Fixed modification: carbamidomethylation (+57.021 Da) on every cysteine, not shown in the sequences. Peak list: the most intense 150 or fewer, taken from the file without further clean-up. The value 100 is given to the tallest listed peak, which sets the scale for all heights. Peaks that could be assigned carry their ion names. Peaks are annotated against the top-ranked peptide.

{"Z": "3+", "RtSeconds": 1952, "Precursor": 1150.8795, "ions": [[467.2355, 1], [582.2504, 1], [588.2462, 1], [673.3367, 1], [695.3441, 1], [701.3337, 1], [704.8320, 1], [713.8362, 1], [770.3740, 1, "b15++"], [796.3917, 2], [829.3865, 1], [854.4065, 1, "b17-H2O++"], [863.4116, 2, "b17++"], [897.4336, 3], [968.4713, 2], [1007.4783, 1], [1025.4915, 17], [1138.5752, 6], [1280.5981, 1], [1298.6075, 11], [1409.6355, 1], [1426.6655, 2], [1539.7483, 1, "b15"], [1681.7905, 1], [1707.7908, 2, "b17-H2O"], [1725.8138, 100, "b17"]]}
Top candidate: (ac)-MTSNLGADHLVSGLTGEMTM(ox)QVARDNAMKDAK [very weak, 20%]; alternatively (ac)-MTSNLGADHLVSGLTGEMTMQVARDNAM(ox)KDAK [very weak, 20%]; alternatively (ac)-MTSNLGADHLVSGLTGEM(ox)TMQVARDNAMKDAK [very weak, 15%]; alternatively other [weak, 45%]
The site of the modification is ambiguous.

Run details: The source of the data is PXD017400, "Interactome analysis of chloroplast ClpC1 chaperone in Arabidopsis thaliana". Derived from Arabidopsis thaliana. Conditions of this sample: material: rosette leaf, StrepTactin affinity eluate. The peptides come from proteins digested with trypsin. Analysis was carried out on Q Exactive.